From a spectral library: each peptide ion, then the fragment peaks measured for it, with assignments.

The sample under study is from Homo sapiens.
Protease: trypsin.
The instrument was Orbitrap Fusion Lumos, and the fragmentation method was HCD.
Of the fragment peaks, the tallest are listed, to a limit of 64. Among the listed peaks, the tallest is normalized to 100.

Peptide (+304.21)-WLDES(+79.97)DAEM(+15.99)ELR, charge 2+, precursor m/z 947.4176
  productMz 110.0713, rel_int 24
  productMz 115.0866, rel_int 9
  productMz 120.0808, rel_int 13
  productMz 136.0757, rel_int 20
  productMz 138.0549, rel_int 16
  productMz 155.0815, rel_int 9
  productMz 158.0924, rel_int 15, id y1-NH3
  productMz 167.0815, rel_int 13
  productMz 169.0972, rel_int 11
  productMz 169.1335, rel_int 9
  productMz 175.1189, rel_int 55, id y1
  productMz 181.5799, rel_int 16
  productMz 199.1077, rel_int 11
  productMz 212.1030, rel_int 11
  productMz 213.0870, rel_int 13
  productMz 217.0818, rel_int 9
  productMz 226.1186, rel_int 10
  productMz 227.1026, rel_int 15
  productMz 229.1295, rel_int 9
  productMz 230.1702, rel_int 28
  productMz 233.1802, rel_int 20
  productMz 241.0818, rel_int 11
  productMz 245.0767, rel_int 12
  productMz 259.0925, rel_int 11
  productMz 271.1766, rel_int 11, id y2-NH3
  productMz 288.2031, rel_int 65, id y2
  productMz 305.2144, rel_int 76, id intact tag
  productMz 323.2250, rel_int 19
  productMz 388.2878, rel_int 24
  productMz 417.2460, rel_int 12, id y3
  productMz 418.2985, rel_int 9
  productMz 451.3199, rel_int 37
  productMz 452.2499, rel_int 16
  productMz 463.2989, rel_int 29, id a1
  productMz 491.2937, rel_int 42, id b1
  productMz 500.2826, rel_int 26, id y4-CH4SO
  productMz 604.3779, rel_int 16, id b2
  productMz 700.3619, rel_int 73, id y6-CH4SO
  productMz 719.4044, rel_int 38, id b3
  productMz 764.3605, rel_int 11, id y6
  productMz 815.3894, rel_int 11, id y7-CH4SO
  productMz 823.9117, rel_int 31
  productMz 866.9295, rel_int 100
  productMz 875.9351, rel_int 33
  productMz 898.9280, rel_int 13
  productMz 996.4439, rel_int 11
  productMz 1013.4521, rel_int 37
  productMz 1014.4554, rel_int 46
  productMz 1033.4973, rel_int 14
  productMz 1129.4818, rel_int 12
  productMz 1242.5651, rel_int 20
  productMz 1428.6459, rel_int 9
  productMz 1486.6775, rel_int 10
  productMz 1503.6882, rel_int 9
  productMz 1554.6947, rel_int 24
  productMz 1571.7140, rel_int 50
  productMz 1572.7126, rel_int 85
  productMz 1574.7233, rel_int 14
  productMz 1575.7242, rel_int 20
  productMz 1576.7294, rel_int 22
  productMz 1577.7316, rel_int 28
  productMz 1589.7258, rel_int 15
  productMz 1590.7217, rel_int 16
  productMz 1636.7123, rel_int 10
P(correct): 99%

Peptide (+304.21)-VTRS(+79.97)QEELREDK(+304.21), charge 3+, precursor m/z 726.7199
  productMz 207.6430, rel_int 7
  productMz 221.6404, rel_int 7
  productMz 230.1704, rel_int 6
  productMz 233.1803, rel_int 3
  productMz 305.2146, rel_int 16, id intact tag
  productMz 320.6725, rel_int 10
  productMz 352.6717, rel_int 12
  productMz 388.2883, rel_int 11
  productMz 404.2831, rel_int 7, id b1
  productMz 414.2786, rel_int 4
  productMz 442.2736, rel_int 10
  productMz 451.3203, rel_int 13, id y1
  productMz 482.7913, rel_int 16, id y5²⁺
  productMz 514.2623, rel_int 4, id int. LRED
  productMz 549.9594, rel_int 3
  productMz 566.3473, rel_int 4, id y2
  productMz 619.4103, rel_int 4
  productMz 640.3377, rel_int 6
  productMz 661.4321, rel_int 7, id b3
  productMz 678.4581, rel_int 5
  productMz 680.0521, rel_int 4
  productMz 684.7280, rel_int 10
  productMz 688.0556, rel_int 6
  productMz 688.1205, rel_int 3
  productMz 688.3840, rel_int 32
  productMz 694.0598, rel_int 100, id p-H3PO4³⁺
  productMz 700.0632, rel_int 34
  productMz 710.3737, rel_int 4, id y9-H3PO4²⁺
  productMz 730.4535, rel_int 5, id b4-H3PO4
  productMz 757.9171, rel_int 4, id b10-H3PO4²⁺
  productMz 766.9211, rel_int 7
  productMz 775.4345, rel_int 4
  productMz 779.4376, rel_int 4
  productMz 788.4413, rel_int 5
  productMz 806.9162, rel_int 8
  productMz 815.4295, rel_int 38, id b11-H3PO4²⁺
  productMz 824.4349, rel_int 72
  productMz 832.9479, rel_int 3
  productMz 833.4402, rel_int 6
  productMz 924.4995, rel_int 4
  productMz 926.0037, rel_int 5
  productMz 930.4991, rel_int 4
  productMz 939.5049, rel_int 4
  productMz 942.9932, rel_int 5
  productMz 946.0054, rel_int 4
  productMz 951.5061, rel_int 14
  productMz 953.5104, rel_int 8
  productMz 954.5151, rel_int 18
  productMz 960.0179, rel_int 25
  productMz 960.5163, rel_int 46
  productMz 963.0267, rel_int 39
  productMz 969.0214, rel_int 5
  productMz 969.5219, rel_int 13
  productMz 971.0283, rel_int 5
  productMz 972.0327, rel_int 12
  productMz 974.5121, rel_int 4
  productMz 975.0158, rel_int 6
  productMz 987.5540, rel_int 3, id b6-H3PO4
  productMz 1005.5658, rel_int 3
  productMz 1088.6016, rel_int 4
  productMz 1106.6125, rel_int 3
  productMz 1116.5966, rel_int 9, id b7-H3PO4
  productMz 1134.6073, rel_int 6
  productMz 1419.7401, rel_int 4, id y9-H3PO4
P(correct): 98%

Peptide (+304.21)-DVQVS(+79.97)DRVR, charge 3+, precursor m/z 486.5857
  productMz 110.0713, rel_int 32
  productMz 112.0869, rel_int 14, id imm. R-NH3
  productMz 115.0865, rel_int 11
  productMz 136.0617, rel_int 21
  productMz 136.0757, rel_int 10
  productMz 148.2240, rel_int 13
  productMz 148.2350, rel_int 20
  productMz 148.2427, rel_int 10
  productMz 152.0565, rel_int 15
  productMz 158.0925, rel_int 12, id y1-NH3
  productMz 167.0815, rel_int 12
  productMz 169.1335, rel_int 12
  productMz 175.1189, rel_int 73, id y1
  productMz 195.0764, rel_int 9
  productMz 215.6479, rel_int 27, id y3²⁺
  productMz 230.1700, rel_int 22
  productMz 233.1800, rel_int 9
  productMz 236.1395, rel_int 10
  productMz 272.1720, rel_int 10
  productMz 305.2145, rel_int 65, id intact tag
  productMz 308.1928, rel_int 34
  productMz 323.2250, rel_int 18
  productMz 348.2566, rel_int 13
  productMz 357.7268, rel_int 17
  productMz 362.2358, rel_int 12
  productMz 373.6826, rel_int 22
  productMz 388.2879, rel_int 36
  productMz 392.2466, rel_int 18, id a1
  productMz 397.1678, rel_int 17
  productMz 397.6920, rel_int 9
  productMz 405.6818, rel_int 40
  productMz 419.6791, rel_int 9
  productMz 420.2414, rel_int 76, id b1
  productMz 426.2462, rel_int 19
  productMz 430.2889, rel_int 10, id y3
  productMz 437.7621, rel_int 9
  productMz 451.3199, rel_int 43
  productMz 453.9272, rel_int 66, id p-H3PO4³⁺
  productMz 459.9316, rel_int 12
  productMz 470.7697, rel_int 100, id y8-H3PO4²⁺
  productMz 511.2264, rel_int 10
  productMz 519.3098, rel_int 22, id b2
  productMz 523.2986, rel_int 28
  productMz 536.3361, rel_int 12
  productMz 543.7987, rel_int 11, id b7-H3PO4²⁺
  productMz 546.3205, rel_int 32
  productMz 548.3725, rel_int 13
  productMz 565.8048, rel_int 12
  productMz 575.2246, rel_int 16
  productMz 594.3161, rel_int 13
  productMz 597.3104, rel_int 17
  productMz 599.8205, rel_int 14
  productMz 600.3191, rel_int 16
  productMz 601.8254, rel_int 17
  productMz 602.8289, rel_int 29
  productMz 603.3271, rel_int 32
  productMz 620.3522, rel_int 17
  productMz 621.3103, rel_int 17
  productMz 653.3726, rel_int 9
  productMz 695.3948, rel_int 10
  productMz 696.3792, rel_int 24
  productMz 807.4088, rel_int 14
  productMz 824.4382, rel_int 21
  productMz 923.5065, rel_int 12
P(correct): 99%

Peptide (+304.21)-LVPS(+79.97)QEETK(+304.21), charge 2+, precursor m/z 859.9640
  productMz 110.0714, rel_int 8
  productMz 136.0758, rel_int 5
  productMz 138.0551, rel_int 6
  productMz 167.0816, rel_int 4
  productMz 173.1497, rel_int 4
  productMz 175.1190, rel_int 6
  productMz 181.0607, rel_int 5
  productMz 181.5814, rel_int 9
  productMz 195.0763, rel_int 4
  productMz 197.1284, rel_int 4, id int. VP
  productMz 198.0874, rel_int 5
  productMz 199.0713, rel_int 5
  productMz 199.1075, rel_int 4
  productMz 204.0868, rel_int 5
  productMz 226.0823, rel_int 5
  productMz 228.0975, rel_int 4
  productMz 230.1702, rel_int 23
  productMz 233.1803, rel_int 9
  productMz 241.8677, rel_int 4
  productMz 251.3616, rel_int 4
  productMz 258.1087, rel_int 5, id int. QE
  productMz 272.1715, rel_int 4
  productMz 297.1562, rel_int 5
  productMz 305.2145, rel_int 28, id intact tag
  productMz 311.1722, rel_int 4
  productMz 329.1936, rel_int 4
  productMz 342.2250, rel_int 4
  productMz 370.2209, rel_int 4
  productMz 388.2880, rel_int 15
  productMz 390.3036, rel_int 19, id a1
  productMz 418.2987, rel_int 100, id b1
  productMz 420.1881, rel_int 4
  productMz 451.3199, rel_int 32, id y1
  productMz 487.3185, rel_int 5
  productMz 488.1224, rel_int 4
  productMz 489.3724, rel_int 10, id a2
  productMz 515.2266, rel_int 5
  productMz 517.3672, rel_int 59, id b2
  productMz 520.5988, rel_int 4
  productMz 538.3508, rel_int 6
  productMz 552.3680, rel_int 17, id y2
  productMz 645.3893, rel_int 6
  productMz 663.3779, rel_int 4
  productMz 681.4102, rel_int 6, id y3
  productMz 805.7741, rel_int 4
  productMz 810.4510, rel_int 8, id y4
  productMz 810.9771, rel_int 8, id p-H3PO4²⁺
  productMz 830.4270, rel_int 4
  productMz 834.6586, rel_int 4
  productMz 845.3079, rel_int 6
  productMz 938.5111, rel_int 6, id y5
  productMz 943.4509, rel_int 6
  productMz 947.4635, rel_int 5
  productMz 967.5022, rel_int 5
  productMz 992.9826, rel_int 7
  productMz 1007.5305, rel_int 8, id y6-H3PO4
  productMz 1035.5276, rel_int 31
  productMz 1104.5857, rel_int 36, id y7-H3PO4
  productMz 1122.5939, rel_int 13
  productMz 1152.6355, rel_int 4
  productMz 1264.4951, rel_int 4
  productMz 1430.0365, rel_int 4
  productMz 1459.8096, rel_int 12
  productMz 1462.8262, rel_int 7
P(correct): 99%